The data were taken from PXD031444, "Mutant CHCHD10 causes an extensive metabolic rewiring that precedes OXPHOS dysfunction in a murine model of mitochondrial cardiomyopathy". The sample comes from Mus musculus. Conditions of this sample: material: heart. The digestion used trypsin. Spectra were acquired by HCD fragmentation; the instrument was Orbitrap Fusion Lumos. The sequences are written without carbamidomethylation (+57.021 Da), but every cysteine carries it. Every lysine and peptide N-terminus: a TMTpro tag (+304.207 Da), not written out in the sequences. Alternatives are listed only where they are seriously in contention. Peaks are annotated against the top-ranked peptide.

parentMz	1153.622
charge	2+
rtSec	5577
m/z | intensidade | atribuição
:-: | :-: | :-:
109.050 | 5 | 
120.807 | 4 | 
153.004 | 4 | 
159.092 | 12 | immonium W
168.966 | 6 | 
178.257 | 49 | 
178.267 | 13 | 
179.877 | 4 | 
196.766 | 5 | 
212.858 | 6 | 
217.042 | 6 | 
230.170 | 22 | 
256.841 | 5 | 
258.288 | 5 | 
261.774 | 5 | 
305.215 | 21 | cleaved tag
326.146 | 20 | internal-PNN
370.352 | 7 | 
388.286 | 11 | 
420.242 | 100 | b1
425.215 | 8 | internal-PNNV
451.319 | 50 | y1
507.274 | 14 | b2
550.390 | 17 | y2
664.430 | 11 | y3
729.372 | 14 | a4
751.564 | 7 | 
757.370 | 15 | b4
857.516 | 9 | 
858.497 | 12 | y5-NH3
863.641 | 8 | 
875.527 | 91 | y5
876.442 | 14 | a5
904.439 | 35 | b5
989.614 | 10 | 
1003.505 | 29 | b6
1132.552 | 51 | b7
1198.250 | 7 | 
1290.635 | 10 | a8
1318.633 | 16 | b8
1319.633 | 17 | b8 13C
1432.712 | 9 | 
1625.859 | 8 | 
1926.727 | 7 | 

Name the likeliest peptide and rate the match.
N[+0.9840]SSYFVEWIPNNVK, probability 99%

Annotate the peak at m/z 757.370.
The identity of the m/z 757.370 peak is b4: the first 4 residues (NSSY), charge 1+.

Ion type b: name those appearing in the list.
b1, b2, b4, b5, b6, b7 and b8.

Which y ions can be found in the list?
y1, y2, y3 and y5.

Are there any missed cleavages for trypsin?
No, none.